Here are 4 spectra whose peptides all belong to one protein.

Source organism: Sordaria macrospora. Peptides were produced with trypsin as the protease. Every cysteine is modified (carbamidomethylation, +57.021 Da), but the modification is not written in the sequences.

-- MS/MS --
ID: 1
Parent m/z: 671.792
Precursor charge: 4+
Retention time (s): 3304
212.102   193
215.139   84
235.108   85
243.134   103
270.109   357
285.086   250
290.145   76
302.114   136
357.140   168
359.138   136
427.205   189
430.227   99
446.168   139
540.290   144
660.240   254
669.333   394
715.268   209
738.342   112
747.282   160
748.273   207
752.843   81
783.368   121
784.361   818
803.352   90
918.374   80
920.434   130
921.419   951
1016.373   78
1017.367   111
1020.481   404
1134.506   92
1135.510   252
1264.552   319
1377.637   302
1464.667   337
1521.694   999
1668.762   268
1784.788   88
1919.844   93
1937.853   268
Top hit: WDPNM(+15.99)SPGDFGSLEDVHN(+0.98)EIHDR
Match probability: 85%
Assignments:
212.102: int(PN)
215.139: int(LE-CO)
243.134: int(LE)
270.109: int(PGD)
290.145: y2
302.114: b2
357.140: int(SPGD)
359.138: int(PNM(+15.99))
427.205: y3
446.168: int(PNM(+15.99)S)
540.290: y4
660.240: b5
669.333: y5
747.282: b6
752.843: y13-NH3++
784.361: y6
921.419: y7
1016.373: b9
1020.481: y8
1135.510: y9
1264.552: y10
1377.637: y11
1464.667: y12
1521.694: y13
1668.762: y14
1919.844: y17-H2O
1937.853: y17

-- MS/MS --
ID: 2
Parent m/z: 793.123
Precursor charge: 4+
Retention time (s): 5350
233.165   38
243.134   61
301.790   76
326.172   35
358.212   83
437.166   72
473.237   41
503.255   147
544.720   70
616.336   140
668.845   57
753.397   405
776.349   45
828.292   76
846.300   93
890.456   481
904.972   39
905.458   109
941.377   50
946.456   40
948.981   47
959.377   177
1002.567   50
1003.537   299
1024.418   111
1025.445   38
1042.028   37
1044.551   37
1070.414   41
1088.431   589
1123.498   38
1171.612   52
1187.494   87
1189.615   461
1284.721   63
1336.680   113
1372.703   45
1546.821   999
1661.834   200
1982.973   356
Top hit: TGGN(+0.98)GHM(+15.99)SSLEVSSFDPLFWLHHINVDR
Match probability: 85%
Assignments:
243.134: int(LE)
326.172: int(DPL)
358.212: int(PLF)
437.166: int(SSFD)
473.237: int(FDPL)
503.255: y4
544.720: b11++
616.336: y5
668.845: y10++
753.397: y6
828.292: b9-H2O
846.300: b9
890.456: y7
904.972: y14++
941.377: b10-H2O
959.377: b10
1003.537: y8
1070.414: b11-H2O
1088.431: b11
1123.498: b12-CH4SO
1171.612: y9-H2O
1187.494: b12
1189.615: y9
1336.680: y10
1546.821: y12
1661.834: y13
1982.973: y16

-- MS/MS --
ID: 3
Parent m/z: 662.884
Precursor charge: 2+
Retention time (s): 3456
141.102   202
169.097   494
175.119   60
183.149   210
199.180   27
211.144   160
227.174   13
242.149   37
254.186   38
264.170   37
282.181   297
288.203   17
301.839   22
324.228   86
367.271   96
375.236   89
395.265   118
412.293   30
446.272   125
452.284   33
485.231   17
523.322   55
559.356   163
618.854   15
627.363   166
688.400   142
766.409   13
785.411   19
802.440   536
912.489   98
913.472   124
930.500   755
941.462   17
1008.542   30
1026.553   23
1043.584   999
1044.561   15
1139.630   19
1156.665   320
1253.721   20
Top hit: APILQNELASLR
Match probability: 99%
Assignments:
141.102: a2
169.097: b2
175.119: y1
183.149: int(PI-CO)
199.180: int(IL-CO)
211.144: int(PI)
227.174: int(IL)
242.149: int(LQ)
254.186: a3
264.170: b3-H2O
282.181: b3
288.203: y2
324.228: int(PIL)
367.271: a4
375.236: y3
395.265: b4
446.272: y4
452.284: int(PILQ)
485.231: int(LQNE)
523.322: b5
559.356: y5
618.854: y11-NH3++
627.363: y11++
688.400: y6
766.409: b7
785.411: y7-NH3
802.440: y7
912.489: y8-H2O
913.472: y8-NH3
930.500: y8
1026.553: y9-NH3
1043.584: y9
1156.665: y10
1253.721: y11

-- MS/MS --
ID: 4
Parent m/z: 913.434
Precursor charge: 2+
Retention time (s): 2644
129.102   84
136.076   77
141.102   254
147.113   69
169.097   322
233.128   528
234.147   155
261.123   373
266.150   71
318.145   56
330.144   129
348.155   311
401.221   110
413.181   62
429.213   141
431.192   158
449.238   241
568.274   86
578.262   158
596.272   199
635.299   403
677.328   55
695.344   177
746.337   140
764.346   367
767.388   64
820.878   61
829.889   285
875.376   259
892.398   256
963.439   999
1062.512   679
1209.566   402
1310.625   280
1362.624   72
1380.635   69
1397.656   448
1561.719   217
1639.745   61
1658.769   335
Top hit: PAPYSTFVAQEGESQSK
Match probability: 99%
Assignments:
129.102: y1-H2O
136.076: immonium Y
141.102: a2
147.113: y1
169.097: b2
233.128: int(PY-CO)
234.147: y2
261.123: int(PY)
266.150: b3
330.144: int(PYS-H2O)
348.155: int(PYS)
401.221: a4
429.213: b4
449.238: y4
596.272: int(PYSTF)
635.299: y6
695.344: int(PYSTFV)
764.346: y7
820.878: y15-NH3++
875.376: y8-NH3
892.398: y8
963.439: y9
1062.512: b10
1209.566: y11
1310.625: y12
1380.635: y13-NH3
1397.656: y13
1639.745: y15-H2O

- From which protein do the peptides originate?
  tyrosinase (SMACR_01459, A0A8S8ZTB1).

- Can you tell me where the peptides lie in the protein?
  APILQNELASLR (303-314), WDPNMSPGDFGSLEDVHNEIHDR (335-357), TGGNGHMSSLEVSSFDPLFWLHHINVDR (358-385), PAPYSTFVAQEGESQSK (403-419).

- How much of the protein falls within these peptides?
  80 of its 744 residues (11%).